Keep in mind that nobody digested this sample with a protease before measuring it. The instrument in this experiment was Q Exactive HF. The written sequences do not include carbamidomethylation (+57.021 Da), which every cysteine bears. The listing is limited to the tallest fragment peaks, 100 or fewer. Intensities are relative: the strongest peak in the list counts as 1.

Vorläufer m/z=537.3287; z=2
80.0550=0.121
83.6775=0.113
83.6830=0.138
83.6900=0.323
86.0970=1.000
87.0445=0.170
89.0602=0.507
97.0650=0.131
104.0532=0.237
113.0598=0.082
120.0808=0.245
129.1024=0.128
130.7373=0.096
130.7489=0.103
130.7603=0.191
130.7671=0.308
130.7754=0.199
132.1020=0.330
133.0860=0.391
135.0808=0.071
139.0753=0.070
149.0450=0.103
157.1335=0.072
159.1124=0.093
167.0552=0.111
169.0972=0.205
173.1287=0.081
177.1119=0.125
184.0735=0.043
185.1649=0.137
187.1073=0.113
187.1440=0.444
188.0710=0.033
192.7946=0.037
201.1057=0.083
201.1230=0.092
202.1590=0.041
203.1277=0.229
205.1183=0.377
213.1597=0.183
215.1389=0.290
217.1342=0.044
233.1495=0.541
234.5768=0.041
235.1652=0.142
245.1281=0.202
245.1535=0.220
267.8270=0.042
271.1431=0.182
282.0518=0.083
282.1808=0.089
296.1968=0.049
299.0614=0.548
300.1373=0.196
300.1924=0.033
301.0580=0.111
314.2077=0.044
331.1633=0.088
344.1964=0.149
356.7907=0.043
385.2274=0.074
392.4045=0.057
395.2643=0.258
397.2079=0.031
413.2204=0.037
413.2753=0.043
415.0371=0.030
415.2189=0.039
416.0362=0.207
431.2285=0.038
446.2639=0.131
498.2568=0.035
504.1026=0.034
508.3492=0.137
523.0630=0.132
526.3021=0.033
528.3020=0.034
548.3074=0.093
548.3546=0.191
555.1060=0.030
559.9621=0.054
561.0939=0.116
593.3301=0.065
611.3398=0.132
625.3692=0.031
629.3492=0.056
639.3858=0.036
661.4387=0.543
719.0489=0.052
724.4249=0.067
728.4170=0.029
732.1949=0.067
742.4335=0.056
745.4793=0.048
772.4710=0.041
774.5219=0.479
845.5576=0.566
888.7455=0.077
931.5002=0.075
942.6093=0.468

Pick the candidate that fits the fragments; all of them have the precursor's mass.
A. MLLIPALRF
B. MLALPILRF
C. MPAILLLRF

Candidate C, MPAILLLRF. How many b and y ions match? 3 for A, 5 for B and 9 for C.

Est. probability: 99%
Peak assignments: 86.0970 immonium L/I | 104.0532 immonium M | 120.0808 immonium F | 201.1057 a2+ | 282.1808 internal PAI | 300.1373 b3+ | 385.2274 a4+ | 395.2643 internal PAIL | 413.2204 b4+ | 508.3492 internal PAILL | 526.3021 b5+ | 548.3546 y4+ | 639.3858 b6+ | 661.4387 y5+ | 774.5219 y6+ | 845.5576 y7+ | 942.6093 y8+